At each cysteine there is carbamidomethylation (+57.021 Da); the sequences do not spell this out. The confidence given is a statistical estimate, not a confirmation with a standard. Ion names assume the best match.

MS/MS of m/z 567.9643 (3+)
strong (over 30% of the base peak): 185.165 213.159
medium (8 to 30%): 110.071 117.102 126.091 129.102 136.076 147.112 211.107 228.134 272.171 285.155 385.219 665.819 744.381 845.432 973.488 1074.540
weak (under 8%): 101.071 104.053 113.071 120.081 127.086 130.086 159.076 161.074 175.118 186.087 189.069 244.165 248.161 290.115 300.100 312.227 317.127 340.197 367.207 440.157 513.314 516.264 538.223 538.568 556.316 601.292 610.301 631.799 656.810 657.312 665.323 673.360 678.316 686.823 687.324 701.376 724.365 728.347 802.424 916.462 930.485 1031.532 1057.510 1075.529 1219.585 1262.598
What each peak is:
mz,ion
147.112,y1 +K
248.161,y2 +T
385.219,y3 +H
556.316,y4 +K[Carbamyl]
744.381,y6 +GM
845.432,y7 +T
916.462,y8 +A
973.488,y9 +G
1074.540,y10 +T
1262.598,y12 +GM
631.799,y12^2+
213.159,b2 +VI
312.227,b3 +V
129.102,y1-H2O
130.086,y1-NH3
367.207,y3-H2O
1057.510,y10-NH3
686.823,y13-H2O^2+
687.324,y13-NH3^2+
185.165,a2
159.076,internal TG
161.074,internal GM-CO
186.087,internal QG
189.069,internal GM
228.134,internal VQ
285.155,internal VQG
290.115,internal GMT
317.127,internal QGM
101.071,imm Q
104.053,imm M
110.071,imm H
Rank 1: VIVQGMTGATGMK[Carbamyl]HTK [80%]
Neutral mass: 1700.871 Da

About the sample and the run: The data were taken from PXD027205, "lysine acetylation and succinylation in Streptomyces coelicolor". The biological source of the sample is Streptomyces coelicolor. The study maps lysine acetylation and succinylation in Streptomyces coelicolor and tests how deleting the sirtuin-type deacylases CobB1 and CobB2 changes them. Wild type was profiled for the acetylome, and wild type, ∆SccobB1 and ∆SccobB2 were quantified in three biological replicates after antibody enrichment of acetylated or succinylated peptides. Conditions of this sample: strain: M145; material: mycelium cells; medium: TSB with 50 mM glucose; time: log phase, 2 days. Proteolysis: trypsin. Mass spectrometer: Q Exactive HF-X. Fragmentation method: HCD.